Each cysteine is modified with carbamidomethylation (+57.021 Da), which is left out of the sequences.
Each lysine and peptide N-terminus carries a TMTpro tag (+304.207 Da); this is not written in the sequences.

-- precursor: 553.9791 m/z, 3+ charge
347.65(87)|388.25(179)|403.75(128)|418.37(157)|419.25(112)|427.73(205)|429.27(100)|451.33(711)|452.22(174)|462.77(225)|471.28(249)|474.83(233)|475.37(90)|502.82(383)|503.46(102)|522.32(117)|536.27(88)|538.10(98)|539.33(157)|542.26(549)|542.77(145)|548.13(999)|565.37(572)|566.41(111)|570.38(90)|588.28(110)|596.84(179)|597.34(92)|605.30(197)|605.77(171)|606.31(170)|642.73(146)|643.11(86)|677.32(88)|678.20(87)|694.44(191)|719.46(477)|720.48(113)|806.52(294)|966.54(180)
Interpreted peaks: 451.33 y1, 565.37 y2, 694.44 y3, 427.73 y4^2, 471.28 y5^2, 418.37 b1, 719.46 b4, 806.52 b5, 403.75 b5^2, 966.54 b6, 605.30 b8^2, 474.83 b6-H2O^2, 539.33 b7-H2O^2, 452.22 y1 iso1, 566.41 y2 iso1, 720.48 b4 iso1
Possible peptides:
1. ISTLSCENK (0.99)
Modifications: only the fixed ones; Chemical formula: C58[13C]14H124N14[15N]4O23S; Calculated mass: 1658.9159 Da; Explained intensity: 48%; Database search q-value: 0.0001; Measured neutral mass: 1658.915 Da

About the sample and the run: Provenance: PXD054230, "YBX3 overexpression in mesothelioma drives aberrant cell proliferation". The biological material was derived from Homo sapiens. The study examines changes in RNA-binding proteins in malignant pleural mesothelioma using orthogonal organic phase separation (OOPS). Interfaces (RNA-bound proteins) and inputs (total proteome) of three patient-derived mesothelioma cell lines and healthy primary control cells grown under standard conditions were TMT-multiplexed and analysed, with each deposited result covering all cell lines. Experimental condition: material: cultured cells; mixed conditions: mesothelioma patient-derived cell lines 7T, 8T, 13T and healthy primary control cells. Enzyme: trypsin. Acquisition: CID on Orbitrap Fusion Lumos. Fragments were measured at unit resolution, so match them within 0.5 m/z.